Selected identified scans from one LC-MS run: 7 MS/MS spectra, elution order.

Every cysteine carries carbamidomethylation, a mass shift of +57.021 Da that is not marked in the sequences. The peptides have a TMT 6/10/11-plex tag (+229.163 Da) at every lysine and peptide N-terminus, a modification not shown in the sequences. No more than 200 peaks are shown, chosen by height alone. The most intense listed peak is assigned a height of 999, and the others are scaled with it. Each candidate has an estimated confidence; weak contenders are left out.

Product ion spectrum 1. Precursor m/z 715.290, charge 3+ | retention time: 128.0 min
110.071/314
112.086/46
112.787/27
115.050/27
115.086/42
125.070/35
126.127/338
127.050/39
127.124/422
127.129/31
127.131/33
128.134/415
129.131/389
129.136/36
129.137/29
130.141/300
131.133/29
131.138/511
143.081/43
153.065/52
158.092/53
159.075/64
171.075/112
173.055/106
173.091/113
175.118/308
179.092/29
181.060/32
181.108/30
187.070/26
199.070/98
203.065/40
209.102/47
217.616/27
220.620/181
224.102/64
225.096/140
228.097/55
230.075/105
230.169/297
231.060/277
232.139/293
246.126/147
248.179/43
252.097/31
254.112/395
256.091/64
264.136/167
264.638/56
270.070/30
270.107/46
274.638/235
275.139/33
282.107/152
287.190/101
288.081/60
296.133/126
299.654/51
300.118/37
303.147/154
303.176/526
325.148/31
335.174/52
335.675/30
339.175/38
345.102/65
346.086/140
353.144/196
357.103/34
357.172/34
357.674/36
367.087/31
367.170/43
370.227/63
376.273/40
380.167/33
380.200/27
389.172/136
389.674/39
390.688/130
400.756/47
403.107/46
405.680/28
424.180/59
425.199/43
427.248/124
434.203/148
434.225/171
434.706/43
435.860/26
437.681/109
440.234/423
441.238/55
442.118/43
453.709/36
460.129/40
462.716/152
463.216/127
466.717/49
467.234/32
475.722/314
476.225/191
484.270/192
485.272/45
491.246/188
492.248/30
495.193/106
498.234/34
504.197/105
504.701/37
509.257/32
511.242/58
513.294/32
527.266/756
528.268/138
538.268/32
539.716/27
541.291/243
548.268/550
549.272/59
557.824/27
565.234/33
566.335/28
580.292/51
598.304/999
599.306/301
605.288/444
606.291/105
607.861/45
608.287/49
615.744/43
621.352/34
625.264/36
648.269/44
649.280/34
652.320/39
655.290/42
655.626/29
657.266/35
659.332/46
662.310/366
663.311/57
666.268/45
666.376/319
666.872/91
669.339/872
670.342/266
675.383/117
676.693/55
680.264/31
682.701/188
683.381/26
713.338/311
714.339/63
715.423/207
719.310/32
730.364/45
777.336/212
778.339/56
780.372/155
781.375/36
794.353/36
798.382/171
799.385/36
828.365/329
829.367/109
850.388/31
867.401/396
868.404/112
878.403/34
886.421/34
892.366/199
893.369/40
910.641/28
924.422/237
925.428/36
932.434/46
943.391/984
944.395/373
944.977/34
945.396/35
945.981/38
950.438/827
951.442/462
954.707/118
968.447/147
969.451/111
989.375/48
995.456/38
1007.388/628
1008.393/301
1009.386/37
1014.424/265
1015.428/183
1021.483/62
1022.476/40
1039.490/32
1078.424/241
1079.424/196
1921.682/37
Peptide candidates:
  GM[+15.9949]GGGGDDDATS[+79.9663]EAASHAGR | 0.98
Peaks accounted for: y1 +R at 175.118; y2 +G at 232.139; y3 +A at 303.176; y4 +H at 440.234; y4^2 at 220.620; y5 +S at 527.266; y5^2 at 264.136; y6 +A at 598.304; y6^2 at 299.654; y7 +A at 669.339; y7^2 at 335.174; y8 +E at 798.382; b1 +G at 287.190; b2 +M[+15.9949] at 434.225; b3 +G at 491.246; b4 +G at 548.268; b5 +G at 605.288; b6 +G at 662.310; b7 +D at 777.336; b8 +D at 892.366; b9 +D at 1007.388; b10 +A at 1078.424; y1-NH3 at 158.092; y5-H2O at 509.257; y6-H2O at 580.292; y8-H2O at 780.372; y8-H2O^2 at 390.688; y9-H3PO4 at 867.401; y9-H3PO4^2 at 434.203; y10-H3PO4 at 968.447; y11-H3PO4 at 1039.490; b2-CH4SO at 370.227; b3-CH4SO at 427.248; b4-CH4SO at 484.270; b5-CH4SO at 541.291; b7-CH4SO at 713.338; b8-CH4SO at 828.365; b9-CH4SO at 943.391; b9-H2O at 989.375; b10-CH4SO at 1014.424; internal GG at 115.050; internal AA-CO at 115.086; internal AA at 143.081; internal AS at 159.075; internal GD at 173.055; internal AT at 173.091; internal HA-CO at 181.108; internal DA at 187.070; internal DD-CO at 203.065; internal HA at 209.102; internal SH at 225.096; internal GGD at 230.075; internal DD at 231.060; internal GDD at 288.081; internal ASH at 296.133; internal GGDD at 345.102; internal DDD at 346.086; internal AASH at 367.170; internal GDDD at 403.107; Imm-H at 110.071; Imm-R-NH3 at 112.086; cleaved tag at 230.169; reporter at 126.127; reporter at 127.124; reporter at 127.129; reporter at 127.131; reporter at 128.134; reporter at 129.131; reporter at 129.136; reporter at 129.137; reporter at 130.141; reporter at 131.133; reporter at 131.138; y5^2 13C at 264.638; y7^2 13C at 335.675; y9-H3PO4^2 13C at 434.706; y4 13C at 441.238; b4-CH4SO 13C at 485.272; b3 13C at 492.248; y5 13C at 528.268; b4 13C at 549.272; y6 13C at 599.306; b5 13C at 606.291; b6 13C at 663.311; y7 13C at 670.342; b7-CH4SO 13C at 714.339; b7 13C at 778.339; y8-H2O 13C at 781.375; y8 13C at 799.385; b8-CH4SO 13C at 829.367; y9-H3PO4 13C at 868.404; b8 13C at 893.369; b9-CH4SO 13C at 944.395; b9-CH4SO 13C2 at 945.396; y10-H3PO4 13C at 969.451; b9 13C at 1008.393; b10-CH4SO 13C at 1015.428; b10 13C at 1079.424

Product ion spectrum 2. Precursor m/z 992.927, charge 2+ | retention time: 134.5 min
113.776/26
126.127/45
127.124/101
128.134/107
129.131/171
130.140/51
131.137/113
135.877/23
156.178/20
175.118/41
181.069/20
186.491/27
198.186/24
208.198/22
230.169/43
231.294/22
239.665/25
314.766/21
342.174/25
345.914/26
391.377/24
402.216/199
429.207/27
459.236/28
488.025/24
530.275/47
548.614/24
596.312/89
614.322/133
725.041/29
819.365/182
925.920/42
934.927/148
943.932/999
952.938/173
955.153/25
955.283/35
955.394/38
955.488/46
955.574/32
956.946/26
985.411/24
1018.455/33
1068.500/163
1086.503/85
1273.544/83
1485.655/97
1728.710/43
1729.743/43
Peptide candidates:
  GDGASSDAGAGS[+79.9663]EPASPSR | 0.90
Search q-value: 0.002
Peaks accounted for: y1 +R at 175.118; y6 at 614.322; b2 +GD at 402.216; b3 +G at 459.236; b4 +A at 530.275; b7 +SSD at 819.365; b10 +AGA at 1018.455; y3-NH3 at 342.174; y4-NH3 at 429.207; y6-H2O at 596.312; y12-H3PO4 at 1068.500; y17-H3PO4 at 1485.655; b13-H3PO4 at 1273.544; precursor-H3PO4^2 at 943.932; cleaved tag at 230.169; reporter at 126.127; reporter at 127.124; reporter at 128.134; reporter at 129.131; reporter at 130.140; reporter at 131.137

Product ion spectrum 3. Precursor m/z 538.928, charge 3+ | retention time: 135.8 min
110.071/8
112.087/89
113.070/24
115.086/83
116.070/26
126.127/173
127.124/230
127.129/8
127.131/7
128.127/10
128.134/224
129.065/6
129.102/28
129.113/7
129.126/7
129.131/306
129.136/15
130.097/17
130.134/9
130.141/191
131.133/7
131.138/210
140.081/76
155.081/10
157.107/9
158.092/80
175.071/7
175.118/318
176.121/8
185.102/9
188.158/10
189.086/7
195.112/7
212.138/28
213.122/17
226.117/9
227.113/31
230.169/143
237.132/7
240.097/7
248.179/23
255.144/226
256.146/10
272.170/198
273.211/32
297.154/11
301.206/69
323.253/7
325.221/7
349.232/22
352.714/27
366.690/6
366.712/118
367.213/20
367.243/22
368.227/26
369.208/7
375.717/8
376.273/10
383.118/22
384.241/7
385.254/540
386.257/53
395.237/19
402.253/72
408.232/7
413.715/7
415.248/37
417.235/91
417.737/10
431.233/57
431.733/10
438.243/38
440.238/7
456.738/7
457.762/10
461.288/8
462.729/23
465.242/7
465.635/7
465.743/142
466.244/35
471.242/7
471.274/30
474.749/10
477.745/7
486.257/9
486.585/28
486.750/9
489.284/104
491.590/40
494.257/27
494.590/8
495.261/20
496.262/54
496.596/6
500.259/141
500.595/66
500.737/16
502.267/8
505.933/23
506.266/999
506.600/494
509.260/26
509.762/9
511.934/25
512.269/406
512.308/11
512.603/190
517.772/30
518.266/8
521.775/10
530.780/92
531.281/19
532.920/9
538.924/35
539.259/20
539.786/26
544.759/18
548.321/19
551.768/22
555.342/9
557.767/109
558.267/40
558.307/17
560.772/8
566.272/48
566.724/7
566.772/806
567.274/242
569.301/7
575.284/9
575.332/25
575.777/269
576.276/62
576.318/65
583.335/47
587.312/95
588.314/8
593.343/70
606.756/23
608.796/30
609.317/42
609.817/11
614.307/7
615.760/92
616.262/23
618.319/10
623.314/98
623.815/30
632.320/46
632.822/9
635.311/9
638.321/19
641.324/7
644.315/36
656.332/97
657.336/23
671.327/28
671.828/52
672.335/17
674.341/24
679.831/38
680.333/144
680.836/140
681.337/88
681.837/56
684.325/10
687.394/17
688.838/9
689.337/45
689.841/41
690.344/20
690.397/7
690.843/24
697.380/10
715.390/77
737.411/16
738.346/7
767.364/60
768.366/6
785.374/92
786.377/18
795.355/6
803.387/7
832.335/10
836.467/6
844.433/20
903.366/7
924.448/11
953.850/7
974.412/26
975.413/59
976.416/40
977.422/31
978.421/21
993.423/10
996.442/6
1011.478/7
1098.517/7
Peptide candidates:
  ATSSRES[+79.9663]SDLPR | 0.99
Peaks accounted for: y1 +R at 175.118; y2 +P at 272.170; y3 +L at 385.254; y5 +SD at 587.312; b1 +A at 301.206; b2 +T at 402.253; b3 +S at 489.284; b4 +S at 576.318; b5^2 +R at 366.712; b6^2 +E at 431.233; b9^2 +S[+79.9663]SD at 615.760; y1-H2O at 157.107; y1-NH3 at 158.092; y2-NH3 at 255.144; y3-H2O at 367.243; y3-NH3 at 368.227; y5-H2O at 569.301; y6-H3PO4 at 656.332; y7-H3PO4 at 785.374; y8-H3PO4^2 at 471.242; y11-H3PO4^2 at 608.796; b2-H2O at 384.241; b3-H2O at 471.274; b4-H2O at 558.307; b5-NH3 at 715.390; b6-NH3 at 844.433; b7-H3PO4^2 at 465.743; b8-H3PO4^2 at 509.260; b9-H3PO4^2 at 566.772; b9-H2O^2 at 606.756; b10-H3PO4^2 at 623.314; a1 at 273.211; a3 at 461.288; a4 at 548.321; precursor-H3PO4^3 at 506.266; precursor-H2O^3 at 532.920; precursor^3 at 538.924; internal SS at 175.071; internal TS at 189.086; Imm-R-NH3 at 112.087; Imm-R at 129.113; cleaved tag at 230.169; reporter at 126.127; reporter at 127.124; reporter at 127.129; reporter at 127.131; reporter at 128.127; reporter at 128.134; reporter at 129.126; reporter at 129.131; reporter at 129.136; reporter at 130.134; reporter at 130.141; reporter at 131.133; reporter at 131.138; y1 13C at 176.121; y2-NH3 13C at 256.146; b5^2 13C at 367.213; y3 13C at 386.257; b6^2 13C at 431.733; b7-H3PO4^2 13C at 466.244; precursor-H3PO4^3 13C at 506.600; b8-H3PO4^2 13C at 509.762; precursor^3 13C at 539.259; b9-H3PO4^2 13C at 567.274; y5 13C at 588.314; b9^2 13C at 616.262; b10-H3PO4^2 13C at 623.815; y6-H3PO4 13C at 657.336; y7-H3PO4 13C at 786.377

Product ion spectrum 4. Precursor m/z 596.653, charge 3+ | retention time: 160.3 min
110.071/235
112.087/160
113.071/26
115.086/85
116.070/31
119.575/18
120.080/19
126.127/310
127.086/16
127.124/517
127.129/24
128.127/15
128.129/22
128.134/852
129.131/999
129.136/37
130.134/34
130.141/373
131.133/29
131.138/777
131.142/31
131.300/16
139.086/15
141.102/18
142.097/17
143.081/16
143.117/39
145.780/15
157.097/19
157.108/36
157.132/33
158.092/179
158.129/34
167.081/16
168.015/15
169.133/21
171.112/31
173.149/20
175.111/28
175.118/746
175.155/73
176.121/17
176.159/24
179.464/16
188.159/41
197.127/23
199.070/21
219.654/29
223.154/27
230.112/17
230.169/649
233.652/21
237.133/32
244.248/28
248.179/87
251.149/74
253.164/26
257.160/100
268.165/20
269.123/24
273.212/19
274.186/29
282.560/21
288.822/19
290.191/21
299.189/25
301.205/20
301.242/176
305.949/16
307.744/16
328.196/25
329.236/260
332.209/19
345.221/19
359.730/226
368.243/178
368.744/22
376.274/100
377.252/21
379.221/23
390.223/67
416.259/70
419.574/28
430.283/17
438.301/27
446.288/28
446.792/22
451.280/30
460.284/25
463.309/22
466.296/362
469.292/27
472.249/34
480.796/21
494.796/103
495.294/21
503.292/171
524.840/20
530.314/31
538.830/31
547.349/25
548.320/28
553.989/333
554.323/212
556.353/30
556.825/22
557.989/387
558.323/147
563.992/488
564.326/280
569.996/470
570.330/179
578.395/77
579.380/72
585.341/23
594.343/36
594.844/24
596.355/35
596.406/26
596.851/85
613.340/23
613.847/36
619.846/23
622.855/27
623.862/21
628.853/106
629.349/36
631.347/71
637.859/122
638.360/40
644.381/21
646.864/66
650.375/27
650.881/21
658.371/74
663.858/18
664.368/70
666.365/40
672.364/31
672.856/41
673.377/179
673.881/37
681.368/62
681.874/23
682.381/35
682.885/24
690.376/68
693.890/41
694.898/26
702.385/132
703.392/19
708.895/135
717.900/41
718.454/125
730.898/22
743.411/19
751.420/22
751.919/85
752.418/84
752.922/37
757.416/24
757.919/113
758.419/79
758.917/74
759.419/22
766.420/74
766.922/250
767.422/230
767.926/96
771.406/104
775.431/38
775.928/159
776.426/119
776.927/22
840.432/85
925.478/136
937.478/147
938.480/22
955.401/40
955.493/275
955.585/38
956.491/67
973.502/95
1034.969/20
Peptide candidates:
  VHLRPSS[+79.9663]AQSAAVR | 0.90
  VHLRPS[+79.9663]SAQSAAVR | 0.05
Localization is not certain.
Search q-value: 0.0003
Peaks accounted for (first sequence): y1 +R at 175.118; y2 +V at 274.186; y3 +A at 345.221; y4 +A at 416.259; y5 +S at 503.292; y6 +Q at 631.347; y7 +A at 702.385; b1 +V at 329.236; b2 +H at 466.296; b2^2 at 233.652; b3 +L at 579.380; b3^2 at 290.191; b4^2 +R at 368.243; b6^2 +PS at 460.284; y1-H2O at 157.108; y1-NH3 at 158.092; y2-NH3 at 257.160; y3-NH3 at 328.196; y6-H2O at 613.340; y8-H3PO4 at 771.406; y10-H3PO4 at 955.493; y13-H3PO4^2 at 681.368; b4-NH3 at 718.454; b4-NH3^2 at 359.730; b6-H2O^2 at 451.280; b7-H3PO4^2 at 494.796; b8-H3PO4^2 at 530.314; b9-H3PO4^2 at 594.343; b10-H3PO4^2 at 637.859; b11-H3PO4^2 at 673.377; b12-H3PO4^2 at 708.895; a1 at 301.242; a2 at 438.301; precursor-H3PO4^3 at 563.992; internal AA-CO at 115.086; internal AA at 143.081; internal AV-CO at 143.117; internal AV at 171.112; internal HL-CO at 223.154; internal SAA at 230.112; internal HL at 251.149; Imm-H at 110.071; Imm-R-NH3 at 112.087; cleaved tag at 230.169; reporter at 126.127; reporter at 127.124; reporter at 127.129; reporter at 128.127; reporter at 128.129; reporter at 128.134; reporter at 129.131; reporter at 129.136; reporter at 130.134; reporter at 130.141; reporter at 131.133; reporter at 131.138; reporter at 131.142; y1 13C at 176.121; b4^2 13C at 368.744; b7-H3PO4^2 13C at 495.294; precursor-H3PO4^3 13C at 564.326; b9-H3PO4^2 13C at 594.844; b10-H3PO4^2 13C at 638.360; b11-H3PO4^2 13C at 673.881; y13-H3PO4^2 13C at 681.874; y13-H3PO4^2 13C2 at 682.381; y13-H3PO4^2 13C3 at 682.885; y7 13C at 703.392; y10-H3PO4 13C at 956.491

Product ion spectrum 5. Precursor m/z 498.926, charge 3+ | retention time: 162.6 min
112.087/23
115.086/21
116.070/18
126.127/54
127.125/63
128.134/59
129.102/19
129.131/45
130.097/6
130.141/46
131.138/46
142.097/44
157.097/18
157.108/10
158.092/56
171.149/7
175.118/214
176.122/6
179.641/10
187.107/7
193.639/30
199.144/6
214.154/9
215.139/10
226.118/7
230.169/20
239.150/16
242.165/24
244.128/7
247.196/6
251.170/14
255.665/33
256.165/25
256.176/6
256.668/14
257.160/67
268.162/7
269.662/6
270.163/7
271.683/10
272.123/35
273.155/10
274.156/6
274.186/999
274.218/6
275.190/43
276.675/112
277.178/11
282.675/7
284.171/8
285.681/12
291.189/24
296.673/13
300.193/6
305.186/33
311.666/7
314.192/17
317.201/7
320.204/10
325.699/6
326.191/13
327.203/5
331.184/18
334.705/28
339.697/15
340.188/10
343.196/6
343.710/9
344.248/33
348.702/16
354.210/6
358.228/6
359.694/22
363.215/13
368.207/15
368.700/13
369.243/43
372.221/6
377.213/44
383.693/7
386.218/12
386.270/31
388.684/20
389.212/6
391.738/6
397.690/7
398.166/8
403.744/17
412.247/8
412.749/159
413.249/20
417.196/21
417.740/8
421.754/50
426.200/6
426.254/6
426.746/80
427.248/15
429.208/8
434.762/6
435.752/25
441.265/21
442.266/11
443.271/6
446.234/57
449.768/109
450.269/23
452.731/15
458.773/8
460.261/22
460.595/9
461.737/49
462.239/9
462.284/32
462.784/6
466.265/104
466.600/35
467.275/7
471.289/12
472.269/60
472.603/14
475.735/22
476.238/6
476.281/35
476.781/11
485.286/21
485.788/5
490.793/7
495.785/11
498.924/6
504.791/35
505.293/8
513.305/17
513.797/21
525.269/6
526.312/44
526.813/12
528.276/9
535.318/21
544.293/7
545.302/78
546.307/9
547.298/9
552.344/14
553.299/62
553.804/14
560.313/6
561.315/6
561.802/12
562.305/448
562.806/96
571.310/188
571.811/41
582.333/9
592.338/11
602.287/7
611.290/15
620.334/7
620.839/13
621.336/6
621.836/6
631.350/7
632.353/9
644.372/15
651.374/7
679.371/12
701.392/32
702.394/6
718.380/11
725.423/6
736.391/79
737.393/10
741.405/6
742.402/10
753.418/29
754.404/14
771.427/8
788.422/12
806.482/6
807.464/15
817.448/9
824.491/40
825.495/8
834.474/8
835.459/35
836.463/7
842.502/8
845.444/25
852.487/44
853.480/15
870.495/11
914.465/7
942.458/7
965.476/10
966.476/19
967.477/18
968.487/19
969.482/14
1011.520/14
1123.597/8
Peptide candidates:
  RPS[+79.9663]GSGVVGDVR | 0.98
Peaks accounted for: y1 +R at 175.118; y2 +V at 274.186; y3 +D at 389.212; y4 +G at 446.234; y5 +V at 545.302; y5^2 at 273.155; y6 +V at 644.372; y7 +G at 701.392; y8 +S at 788.422; y9 +G at 845.444; b1 +R at 386.270; b1^2 at 193.639; b2^2 +P at 242.165; b5^2 +S[+79.9663]GS at 397.690; b6^2 +G at 426.200; b7^2 +V at 475.735; b8^2 +V at 525.269; b10^2 +GD at 611.290; y1-H2O at 157.108; y1-NH3 at 158.092; y2-H2O at 256.176; y2-NH3 at 257.160; y4-NH3 at 429.208; y5-NH3 at 528.276; y10-H3PO4 at 914.465; y11-H3PO4 at 1011.520; b3-H3PO4 at 552.344; b3-H3PO4^2 at 276.675; b4-H3PO4^2 at 305.186; b5-H3PO4^2 at 348.702; b5-H2O^2 at 388.684; b6-H3PO4 at 753.418; b6-H3PO4^2 at 377.213; b6-H2O^2 at 417.196; b7-H3PO4 at 852.487; b7-H3PO4^2 at 426.746; b8-H3PO4^2 at 476.281; b9-H3PO4^2 at 504.791; b10-H3PO4 at 1123.597; b10-H3PO4^2 at 562.305; b10-H2O^2 at 602.287; precursor-H3PO4^3 at 466.265; precursor^3 at 498.924; internal GV-CO at 129.102; internal GV at 157.097; internal VV-CO at 171.149; internal VV at 199.144; internal SGV-H2O at 226.118; internal SGV at 244.128; internal GVV at 256.165; internal VGD at 272.123; internal SGVV at 343.196; Imm-R-NH3 at 112.087; cleaved tag at 230.169; reporter at 126.127; reporter at 127.125; reporter at 128.134; reporter at 129.131; reporter at 130.141; reporter at 131.138; y1 13C at 176.122; y2 13C at 275.190; b3-H3PO4^2 13C at 277.178; b7-H3PO4^2 13C at 427.248; precursor-H3PO4^3 13C at 466.600; b7^2 13C at 476.238; b8-H3PO4^2 13C at 476.781; b9-H3PO4^2 13C at 505.293; y5 13C at 546.307; b10-H3PO4^2 13C at 562.806; y7 13C at 702.394

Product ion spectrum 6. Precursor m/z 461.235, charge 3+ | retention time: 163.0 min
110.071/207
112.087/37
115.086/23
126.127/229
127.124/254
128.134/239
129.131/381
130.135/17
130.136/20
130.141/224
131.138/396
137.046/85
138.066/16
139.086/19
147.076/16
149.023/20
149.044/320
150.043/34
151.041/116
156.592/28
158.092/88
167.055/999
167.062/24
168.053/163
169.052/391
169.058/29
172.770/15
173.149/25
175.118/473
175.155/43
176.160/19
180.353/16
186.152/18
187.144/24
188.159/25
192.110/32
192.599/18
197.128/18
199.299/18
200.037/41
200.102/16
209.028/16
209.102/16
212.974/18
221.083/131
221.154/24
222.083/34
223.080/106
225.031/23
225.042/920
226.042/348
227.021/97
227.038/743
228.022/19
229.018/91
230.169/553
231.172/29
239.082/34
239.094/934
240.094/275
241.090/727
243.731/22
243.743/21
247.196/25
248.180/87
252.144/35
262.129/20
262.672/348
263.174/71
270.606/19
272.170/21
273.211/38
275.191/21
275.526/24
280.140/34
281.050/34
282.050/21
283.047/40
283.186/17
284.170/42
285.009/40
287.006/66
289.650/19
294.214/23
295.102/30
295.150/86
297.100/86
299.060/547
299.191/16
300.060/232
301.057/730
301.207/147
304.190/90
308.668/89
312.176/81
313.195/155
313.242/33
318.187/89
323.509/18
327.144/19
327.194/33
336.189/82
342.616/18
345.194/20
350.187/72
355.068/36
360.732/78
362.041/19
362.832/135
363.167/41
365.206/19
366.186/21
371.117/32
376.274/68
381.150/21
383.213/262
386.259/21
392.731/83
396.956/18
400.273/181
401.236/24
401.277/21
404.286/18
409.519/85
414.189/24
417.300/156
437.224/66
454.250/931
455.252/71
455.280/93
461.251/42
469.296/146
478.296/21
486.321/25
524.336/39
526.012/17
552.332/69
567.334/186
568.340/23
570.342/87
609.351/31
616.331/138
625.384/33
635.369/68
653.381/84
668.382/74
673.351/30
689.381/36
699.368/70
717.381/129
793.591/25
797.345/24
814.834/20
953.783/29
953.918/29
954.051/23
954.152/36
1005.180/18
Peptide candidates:
  AVS[+79.9663]M[+15.9949]TLAAHR | 0.99
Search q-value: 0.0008
Peaks accounted for: y1 +R at 175.118; y2 +H at 312.176; y2^2 at 156.592; y3 +A at 383.213; y3^2 at 192.110; y4 +A at 454.250; y5 +L at 567.334; y5^2 at 284.170; y6 +T at 668.382; b1 +A at 301.207; b2 +V at 400.273; y1-NH3 at 158.092; y2-NH3 at 295.150; y3-H2O at 365.206; y3-NH3 at 366.186; y4-NH3 at 437.224; b3-H3PO4 at 469.296; b4-H3PO4 at 616.331; b5-H3PO4 at 717.381; b5-H2O at 797.345; a1 at 273.211; internal AAH at 280.140; Imm-H at 110.071; Imm-R-NH3 at 112.087; cleaved tag at 230.169; reporter at 126.127; reporter at 127.124; reporter at 128.134; reporter at 129.131; reporter at 130.135; reporter at 130.136; reporter at 130.141; reporter at 131.138; cleaved tag 13C at 231.172; b2 13C at 401.277; y4 13C at 455.252; y5 13C at 568.340

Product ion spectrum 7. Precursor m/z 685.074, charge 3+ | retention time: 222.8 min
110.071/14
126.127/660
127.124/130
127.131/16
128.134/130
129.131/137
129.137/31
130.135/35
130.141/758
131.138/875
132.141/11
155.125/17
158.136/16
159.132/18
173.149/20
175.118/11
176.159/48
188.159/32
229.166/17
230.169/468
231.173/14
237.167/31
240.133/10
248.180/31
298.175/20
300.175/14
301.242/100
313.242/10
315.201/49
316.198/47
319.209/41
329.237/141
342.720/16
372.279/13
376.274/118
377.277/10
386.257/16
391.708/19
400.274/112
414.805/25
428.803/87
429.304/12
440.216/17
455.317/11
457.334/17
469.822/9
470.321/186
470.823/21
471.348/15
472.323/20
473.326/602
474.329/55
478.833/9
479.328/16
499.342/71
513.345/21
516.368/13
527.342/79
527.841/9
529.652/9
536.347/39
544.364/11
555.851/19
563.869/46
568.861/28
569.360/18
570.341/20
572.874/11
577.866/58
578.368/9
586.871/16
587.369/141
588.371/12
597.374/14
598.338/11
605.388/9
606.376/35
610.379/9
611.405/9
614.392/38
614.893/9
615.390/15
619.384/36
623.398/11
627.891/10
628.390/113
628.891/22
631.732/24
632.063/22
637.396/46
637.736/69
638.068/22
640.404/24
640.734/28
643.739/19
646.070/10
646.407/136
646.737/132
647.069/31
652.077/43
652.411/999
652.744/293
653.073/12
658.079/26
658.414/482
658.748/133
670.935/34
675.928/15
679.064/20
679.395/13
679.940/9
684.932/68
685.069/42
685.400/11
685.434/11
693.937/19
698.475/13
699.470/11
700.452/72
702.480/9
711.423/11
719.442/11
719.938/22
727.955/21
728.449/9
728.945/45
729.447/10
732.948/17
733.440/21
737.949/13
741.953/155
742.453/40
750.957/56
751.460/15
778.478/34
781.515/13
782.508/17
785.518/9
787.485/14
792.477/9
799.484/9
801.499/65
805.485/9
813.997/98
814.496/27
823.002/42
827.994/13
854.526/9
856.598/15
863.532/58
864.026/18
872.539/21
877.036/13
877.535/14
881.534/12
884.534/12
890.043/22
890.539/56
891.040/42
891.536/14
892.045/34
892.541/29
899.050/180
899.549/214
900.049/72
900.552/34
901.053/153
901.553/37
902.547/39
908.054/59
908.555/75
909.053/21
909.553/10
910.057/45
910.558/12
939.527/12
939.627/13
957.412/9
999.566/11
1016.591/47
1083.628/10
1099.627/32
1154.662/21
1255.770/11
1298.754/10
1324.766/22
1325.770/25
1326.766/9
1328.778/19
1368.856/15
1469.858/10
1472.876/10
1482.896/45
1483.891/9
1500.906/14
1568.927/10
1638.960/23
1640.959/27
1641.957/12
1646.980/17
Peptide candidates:
  VAVKT[+79.9663]NTTLNPK | 0.99
Peaks accounted for: y1 +K at 376.274; y2 +P at 473.326; y2^2 at 237.167; y3 +N at 587.369; y4 +L at 700.452; y5 +T at 801.499; y6 +T at 902.547; y7 +N at 1016.591; b1 +V at 329.237; b2 +A at 400.274; b3 +V at 499.342; b4 +K at 856.598; b4^2 at 428.803; y2-H2O at 455.317; y3-H2O at 569.360; y3-NH3 at 570.341; y6-H2O at 884.534; y7-NH3 at 999.566; y8-H3PO4 at 1099.627; y9-H3PO4^2 at 728.945; y10-H3PO4^2 at 778.478; y11-H3PO4^2 at 813.997; b5-H3PO4 at 939.627; b5-H3PO4^2 at 470.321; b6-H3PO4^2 at 527.342; b7-H3PO4^2 at 577.866; b8-H3PO4 at 1255.770; b8-H3PO4^2 at 628.390; b9-H3PO4 at 1368.856; b10-H3PO4 at 1482.896; b10-H3PO4^2 at 741.953; a1 at 301.242; a2 at 372.279; a3 at 471.348; precursor-H3PO4^3 at 652.411; precursor-H2O^3 at 679.064; precursor^3 at 685.069; internal VK at 457.334; cleaved tag at 230.169; reporter at 126.127; reporter at 127.124; reporter at 127.131; reporter at 128.134; reporter at 129.131; reporter at 129.137; reporter at 130.135; reporter at 130.141; reporter at 131.138; reporter 13C at 132.141; cleaved tag 13C at 231.173; y1 13C at 377.277; b4^2 13C at 429.304; b5-H3PO4^2 13C at 470.823; y2 13C at 474.329; b6-H3PO4^2 13C at 527.841; b7-H3PO4^2 13C at 578.368; y3 13C at 588.371; b8-H3PO4^2 13C at 628.891; precursor-H3PO4^3 13C at 652.744; precursor-H3PO4^3 13C2 at 653.073; precursor-H2O^3 13C at 679.395; precursor^3 13C at 685.400; y9-H3PO4^2 13C at 729.447; b10-H3PO4^2 13C at 742.453; y11-H3PO4^2 13C at 814.496; b10-H3PO4 13C at 1483.891

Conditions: Organism: Chlamydomonas reinhardtii. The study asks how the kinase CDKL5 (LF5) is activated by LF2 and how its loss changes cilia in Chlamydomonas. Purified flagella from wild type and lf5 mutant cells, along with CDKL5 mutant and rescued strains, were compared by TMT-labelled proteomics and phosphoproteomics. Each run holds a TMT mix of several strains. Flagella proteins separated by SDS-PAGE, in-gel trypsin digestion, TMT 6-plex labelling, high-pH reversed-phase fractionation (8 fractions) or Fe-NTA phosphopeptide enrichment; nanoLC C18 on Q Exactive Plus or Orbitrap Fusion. Conditions of this sample: method: TMT 6-plex, Q Exactive Plus. Proteolytic enzyme: trypsin. Method used for fragmentation: HCD.